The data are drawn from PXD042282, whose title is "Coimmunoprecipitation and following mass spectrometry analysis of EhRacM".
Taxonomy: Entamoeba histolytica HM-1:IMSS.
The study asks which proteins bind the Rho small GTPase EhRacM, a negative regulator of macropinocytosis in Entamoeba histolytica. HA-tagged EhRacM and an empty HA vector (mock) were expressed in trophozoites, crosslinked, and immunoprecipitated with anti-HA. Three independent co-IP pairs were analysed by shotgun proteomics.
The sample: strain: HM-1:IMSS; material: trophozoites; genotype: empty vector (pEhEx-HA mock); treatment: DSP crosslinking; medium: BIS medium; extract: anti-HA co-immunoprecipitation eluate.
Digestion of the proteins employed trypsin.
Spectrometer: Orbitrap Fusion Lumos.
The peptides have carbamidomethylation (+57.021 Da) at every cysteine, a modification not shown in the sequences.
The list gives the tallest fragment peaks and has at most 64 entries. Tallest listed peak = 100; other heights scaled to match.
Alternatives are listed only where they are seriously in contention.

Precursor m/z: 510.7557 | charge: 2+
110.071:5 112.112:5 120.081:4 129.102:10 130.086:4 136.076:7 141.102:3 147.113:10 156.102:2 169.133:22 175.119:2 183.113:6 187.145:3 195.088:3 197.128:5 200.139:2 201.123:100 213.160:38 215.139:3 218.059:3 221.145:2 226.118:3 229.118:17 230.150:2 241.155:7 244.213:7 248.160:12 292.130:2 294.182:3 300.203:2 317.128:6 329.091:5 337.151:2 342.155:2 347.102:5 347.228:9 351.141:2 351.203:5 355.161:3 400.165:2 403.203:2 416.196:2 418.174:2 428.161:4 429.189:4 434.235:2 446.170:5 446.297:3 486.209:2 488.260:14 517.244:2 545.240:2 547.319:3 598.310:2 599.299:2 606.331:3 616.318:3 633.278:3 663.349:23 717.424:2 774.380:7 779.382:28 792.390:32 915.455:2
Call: DLEGCVVTK
ID confidence: 0.99
Not ruled out: none close
Molecular formula: C42H73N11O16S | Precursor mass error: +1.1 ppm | Share of listed intensity explained: 54% | Bond coverage: 7 of 8 | Order not shown by the fragments: D1-L2
Peak annotations:
110.071 5 none
112.112 5 none
120.081 4 none
129.102 10 y1-H2O
130.086 4 y1-NH3
136.076 7 none
141.102 3 none
147.113 10 y1
156.102 2 none
169.133 22 none
175.119 2 none
183.113 6 none
187.145 3 none
195.088 3 none
197.128 5 none
200.139 2 none
201.123 100 a2
213.160 38 none
215.139 3 y4-NH3^2
218.059 3 internal GC
221.145 2 none
226.118 3 none
229.118 17 b2
230.150 2 y2-H2O
241.155 7 none
244.213 7 none
248.160 12 y2
292.130 2 none
294.182 3 none
300.203 2 none
317.128 6 internal GCV
329.091 5 internal EGC-H2O
337.151 2 none
342.155 2 none
347.102 5 internal EGC
347.228 9 y3
351.141 2 none
351.203 5 none
355.161 3 none
400.165 2 none
403.203 2 none
416.196 2 internal GCVV
418.174 2 none
428.161 4 none
429.189 4 none
434.235 2 none
446.170 5 internal EGCV
446.297 3 y4
486.209 2 none
488.260 14 none
517.244 2 none
545.240 2 none
547.319 3 none
598.310 2 none
599.299 2 none
606.331 3 y5
616.318 3 none
633.278 3 none
663.349 23 y6
717.424 2 none
774.380 7 y7-H2O
779.382 28 none
792.390 32 y7
915.455 2 none